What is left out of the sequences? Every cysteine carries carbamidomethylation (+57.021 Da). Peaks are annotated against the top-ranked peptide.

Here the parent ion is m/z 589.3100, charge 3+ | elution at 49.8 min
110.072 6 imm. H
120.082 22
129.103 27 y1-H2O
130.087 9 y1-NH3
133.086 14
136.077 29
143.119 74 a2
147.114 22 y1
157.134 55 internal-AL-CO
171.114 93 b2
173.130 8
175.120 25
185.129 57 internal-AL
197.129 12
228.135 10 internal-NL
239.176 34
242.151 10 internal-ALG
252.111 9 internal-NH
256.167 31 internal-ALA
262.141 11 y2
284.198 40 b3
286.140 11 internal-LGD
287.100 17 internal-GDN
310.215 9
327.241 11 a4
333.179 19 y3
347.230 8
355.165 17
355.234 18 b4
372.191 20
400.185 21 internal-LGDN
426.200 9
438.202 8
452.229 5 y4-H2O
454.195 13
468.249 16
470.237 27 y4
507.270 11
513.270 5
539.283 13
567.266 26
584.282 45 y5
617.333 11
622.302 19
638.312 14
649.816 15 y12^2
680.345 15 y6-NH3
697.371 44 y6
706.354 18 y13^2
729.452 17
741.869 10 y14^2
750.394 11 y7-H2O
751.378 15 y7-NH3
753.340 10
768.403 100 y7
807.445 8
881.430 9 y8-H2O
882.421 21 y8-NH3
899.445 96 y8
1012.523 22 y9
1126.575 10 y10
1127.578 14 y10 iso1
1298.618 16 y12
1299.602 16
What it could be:
* VALALGDNLMALNHADK - 90%
Mods: none
Intensity explained: 73%
Organism: Homo sapiens
Measured neutral mass: 1764.908 Da
Residues the ladder does not order: V1-A2, G6-D7

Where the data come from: This sample is of Homo sapiens origin. The data were collected using HCD fragmentation.